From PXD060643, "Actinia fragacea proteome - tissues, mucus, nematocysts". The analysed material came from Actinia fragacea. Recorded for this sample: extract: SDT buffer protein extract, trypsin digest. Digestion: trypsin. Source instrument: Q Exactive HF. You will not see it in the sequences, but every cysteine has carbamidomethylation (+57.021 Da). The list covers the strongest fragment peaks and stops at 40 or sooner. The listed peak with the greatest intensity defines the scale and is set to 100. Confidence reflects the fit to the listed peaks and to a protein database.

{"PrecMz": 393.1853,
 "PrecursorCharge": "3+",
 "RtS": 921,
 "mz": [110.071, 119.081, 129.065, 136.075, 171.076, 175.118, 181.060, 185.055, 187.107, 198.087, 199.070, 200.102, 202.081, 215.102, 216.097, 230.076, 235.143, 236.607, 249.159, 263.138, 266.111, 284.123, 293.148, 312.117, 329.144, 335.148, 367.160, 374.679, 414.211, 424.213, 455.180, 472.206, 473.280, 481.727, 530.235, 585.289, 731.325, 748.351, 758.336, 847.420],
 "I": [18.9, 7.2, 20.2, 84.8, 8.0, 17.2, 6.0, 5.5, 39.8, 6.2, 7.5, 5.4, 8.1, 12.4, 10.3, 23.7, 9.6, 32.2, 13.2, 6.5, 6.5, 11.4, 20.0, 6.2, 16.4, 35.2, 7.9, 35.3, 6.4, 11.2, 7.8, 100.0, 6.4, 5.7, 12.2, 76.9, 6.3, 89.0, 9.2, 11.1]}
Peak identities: y(1) +R at 175.118, y(2) +C at 335.148, y(3) +H at 472.206, y(3)^2+ at 236.607, y(4) +L at 585.289, y(4)^2+ at 293.148, y(5) +Y at 748.351, y(5)^2+ at 374.679, y(6) +V at 847.420, y(6)^2+ at 424.213, y(7)^2+ +D at 481.727, b(2) +TN at 216.097, y(3)-NH3 at 455.180, y(5)-NH3 at 731.325, y(8)-NH3^2+ at 530.235, b(2)-H2O at 198.087, b(2)-NH3 at 199.070, internal DV-CO at 187.107, internal ND-CO at 202.081, internal DV at 215.102, internal ND at 230.076, internal VY-CO at 235.143, internal VY at 263.138, internal NDV at 329.144, internal YLH at 414.211, H immonium at 110.071, Y immonium at 136.075
Putative peptide: TNDVYLHCR (confidence 0.99)
Modifications: only the fixed ones | Share of listed intensity explained: 86% | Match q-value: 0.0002 | Residues the ladder does not order: T1-N2